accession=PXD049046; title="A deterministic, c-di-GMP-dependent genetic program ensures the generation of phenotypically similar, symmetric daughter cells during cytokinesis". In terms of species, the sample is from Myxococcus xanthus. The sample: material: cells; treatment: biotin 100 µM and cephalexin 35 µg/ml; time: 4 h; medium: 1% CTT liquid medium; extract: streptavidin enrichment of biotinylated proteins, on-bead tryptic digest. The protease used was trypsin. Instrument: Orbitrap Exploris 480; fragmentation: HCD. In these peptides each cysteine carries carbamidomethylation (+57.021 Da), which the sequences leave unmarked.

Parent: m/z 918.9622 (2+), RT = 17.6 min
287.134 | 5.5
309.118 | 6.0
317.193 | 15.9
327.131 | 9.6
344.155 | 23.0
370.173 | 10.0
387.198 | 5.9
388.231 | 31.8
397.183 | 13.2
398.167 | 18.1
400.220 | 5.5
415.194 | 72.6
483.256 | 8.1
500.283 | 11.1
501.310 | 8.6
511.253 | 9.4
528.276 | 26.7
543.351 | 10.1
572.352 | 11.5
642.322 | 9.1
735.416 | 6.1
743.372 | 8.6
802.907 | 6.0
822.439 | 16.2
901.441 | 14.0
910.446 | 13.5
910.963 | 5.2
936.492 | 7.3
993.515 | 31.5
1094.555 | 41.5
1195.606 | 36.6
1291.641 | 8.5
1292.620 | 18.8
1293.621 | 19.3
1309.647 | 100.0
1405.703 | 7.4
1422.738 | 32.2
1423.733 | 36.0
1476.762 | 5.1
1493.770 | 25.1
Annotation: y3 317.19, y4 388.23, y5 501.31, y6 572.35, y7 735.42, y8 822.44, y9 936.49, y10 993.52, y11 1094.56, y12 1195.61, y13 1309.65, y14 1422.74, y15 1493.77, b4 344.16, b5 415.19, b6 528.28, b7 642.32, b8 743.37, b10 901.44, y13-H2O 1291.64, y13-NH3 1292.62, y14-NH3 1405.70, y15-NH3 1476.76, y16-NH3(2+) 802.91, b4-NH3 327.13, b5-H2O 397.18, b5-NH3 398.17, b6-NH3 511.25, a5 387.20, a6 500.28, prec-NH3(2+) 910.45, AINT internal 400.22, y13-NH3+i 1293.62, y14+i 1423.73
Assignment: SGAQAINTTGNSYAIAAAR [99%]
Molecular formula: C76H125N25O28 | Monoisotopic mass: 1835.9126 Da | Mass error: -1.5 ppm | Intensity explained: 94% | Backbone bonds with an ion: 13 of 18 | Protein match: Non-ribosomal peptide synthase/polyketide synthase Ta1 (MXAN_3935, Q1D5F8) | Position in protein: 6801-6819 | Measured neutral mass: 1835.910 Da | Residues whose order the peaks leave open: S1-Q4, A17-R19